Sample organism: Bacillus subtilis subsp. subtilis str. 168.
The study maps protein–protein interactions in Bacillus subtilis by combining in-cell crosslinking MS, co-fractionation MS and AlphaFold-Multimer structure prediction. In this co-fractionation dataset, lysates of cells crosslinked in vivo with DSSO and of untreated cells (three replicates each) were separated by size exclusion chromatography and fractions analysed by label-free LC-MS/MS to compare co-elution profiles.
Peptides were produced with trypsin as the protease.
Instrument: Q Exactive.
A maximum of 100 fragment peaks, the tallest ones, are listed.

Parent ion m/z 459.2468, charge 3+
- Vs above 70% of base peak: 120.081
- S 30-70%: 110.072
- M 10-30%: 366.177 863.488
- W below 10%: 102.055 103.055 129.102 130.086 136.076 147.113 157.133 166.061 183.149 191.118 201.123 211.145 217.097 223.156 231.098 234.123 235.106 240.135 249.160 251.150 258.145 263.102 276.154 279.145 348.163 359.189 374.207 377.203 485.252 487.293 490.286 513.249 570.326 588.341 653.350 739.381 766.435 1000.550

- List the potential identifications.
  FDIHPIYITEK - high

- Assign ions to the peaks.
  147.113 -> y1 | 276.154 -> y2 | 377.203 -> y3 | 490.286 -> y4 | 653.350 -> y5 | 766.435 -> y6 | 863.488 -> y7 | 1000.550 -> y8 | 263.102 -> b2 | 513.249 -> b4 | 129.102 -> y1-H2O | 130.086 -> y1-NH3 | 258.145 -> y2-H2O | 359.189 -> y3-H2O | 235.106 -> a2 | 485.252 -> a4 | 183.149 -> internal PI-CO | 211.145 -> internal PI | 223.156 -> internal IH-CO | 231.098 -> internal TE | 251.150 -> internal IH | 366.177 -> internal DIH | 374.207 -> internal PIY | 487.293 -> internal PIYI | 588.341 -> internal PIYIT | 102.055 -> imm E | 110.072 -> imm H | 120.081 -> imm F | 136.076 -> imm Y

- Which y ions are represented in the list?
  y1, y2, y3, y4, y5, y6, y7 and y8.

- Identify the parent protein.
  D-alanine--D-alanine ligase (ddl, P96612), residues 28 to 38; it is shared, with other genes numbering 1.